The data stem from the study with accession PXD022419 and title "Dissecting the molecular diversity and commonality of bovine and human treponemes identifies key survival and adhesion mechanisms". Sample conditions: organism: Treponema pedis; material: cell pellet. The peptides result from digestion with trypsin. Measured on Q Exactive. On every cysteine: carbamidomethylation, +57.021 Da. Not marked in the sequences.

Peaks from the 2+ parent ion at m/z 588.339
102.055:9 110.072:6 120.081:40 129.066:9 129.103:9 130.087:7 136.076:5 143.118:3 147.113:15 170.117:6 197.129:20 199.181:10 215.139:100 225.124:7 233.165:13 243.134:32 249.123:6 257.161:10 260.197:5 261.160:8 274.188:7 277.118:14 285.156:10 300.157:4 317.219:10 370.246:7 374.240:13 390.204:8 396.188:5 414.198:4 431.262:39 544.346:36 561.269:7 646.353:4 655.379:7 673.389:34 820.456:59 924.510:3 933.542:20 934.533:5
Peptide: EIIFEIGGGIK
Confidence in the match: 0.99
Molecular formula: C55H90N12O16
Share of listed intensity explained: 82%
Protein match: NADH dehydrogenase (Quinone) (TPE_0918, S6A890)
Protein positions: 366-376
Assigned peaks:
215.139: a2
820.456: y8
120.081: F immonium
431.262: y5
544.346: y6
673.389: y7
243.134: b2
933.542: y9
147.113: y1
277.118: internal FE
374.240: y4
233.165: internal IF-CO
285.156: internal IGGG
317.219: y3
129.103: y1-H2O
102.055: a1
261.160: internal IF
390.204: internal IFE
655.379: y7-H2O
130.087: y1-NH3
225.124: b2-H2O
249.123: internal FE-CO
260.197: y2
300.157: internal EIG